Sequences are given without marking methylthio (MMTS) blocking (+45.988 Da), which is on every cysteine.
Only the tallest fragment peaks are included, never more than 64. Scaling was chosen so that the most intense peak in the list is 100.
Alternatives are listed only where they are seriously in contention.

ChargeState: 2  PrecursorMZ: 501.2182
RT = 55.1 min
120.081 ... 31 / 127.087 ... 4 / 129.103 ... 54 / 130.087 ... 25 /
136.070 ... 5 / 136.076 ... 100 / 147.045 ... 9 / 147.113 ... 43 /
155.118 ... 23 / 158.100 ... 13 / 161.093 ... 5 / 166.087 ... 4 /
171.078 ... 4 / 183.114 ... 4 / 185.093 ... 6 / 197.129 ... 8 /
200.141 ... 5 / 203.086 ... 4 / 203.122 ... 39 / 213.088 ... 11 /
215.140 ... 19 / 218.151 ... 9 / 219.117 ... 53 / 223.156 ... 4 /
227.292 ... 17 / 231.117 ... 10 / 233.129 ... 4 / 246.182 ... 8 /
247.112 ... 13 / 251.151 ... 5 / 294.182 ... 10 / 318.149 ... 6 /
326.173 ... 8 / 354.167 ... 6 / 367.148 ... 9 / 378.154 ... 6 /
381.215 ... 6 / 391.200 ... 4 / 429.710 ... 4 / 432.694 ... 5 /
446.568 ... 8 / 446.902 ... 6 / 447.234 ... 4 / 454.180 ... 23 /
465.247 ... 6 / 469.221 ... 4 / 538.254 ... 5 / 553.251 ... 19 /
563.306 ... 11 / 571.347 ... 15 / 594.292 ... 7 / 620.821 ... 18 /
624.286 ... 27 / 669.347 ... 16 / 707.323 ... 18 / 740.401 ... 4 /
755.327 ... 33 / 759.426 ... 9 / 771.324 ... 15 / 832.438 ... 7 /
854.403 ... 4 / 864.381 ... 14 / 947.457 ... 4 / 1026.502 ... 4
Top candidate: M(ox)VMAVSCAK
Confidence: probable
Next best: MVM(ox)AVSCAK (unlikely)
The peaks do not settle the modification site.
PTMs: oxidation on M1
Formula: C39H72N10O12S4
Theoretical neutral mass: 1000.4214 Da
Error: +0.4 ppm
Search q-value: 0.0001
Neutral mass: 1000.422 Da
Marked peaks, assuming the first: 129.103 y1-H2O | 130.087 y1-NH3 | 147.113 y1 | 183.114 b2-CH4SO | 200.141 y2-H2O | 218.151 y2 | 219.117 a2 | 247.112 b2 | 367.148 y3 | 378.154 b3 | 454.180 y4 | 469.221 p-CH4SO++ | 553.251 y5 | 624.286 y6 | 755.327 y7 | 854.403 y8

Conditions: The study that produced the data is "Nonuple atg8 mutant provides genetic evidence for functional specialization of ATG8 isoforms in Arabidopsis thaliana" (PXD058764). The specimen is from Arabidopsis thaliana. Conditions of this sample: strain: Col-0; material: seedlings, 7-day-old; extract: streptavidin pull-down of biotinylated proteins, on-bead trypsin digest. Cleavage enzyme: trypsin. Peptides were fragmented with HCD and the spectra were recorded on Orbitrap Exploris 480.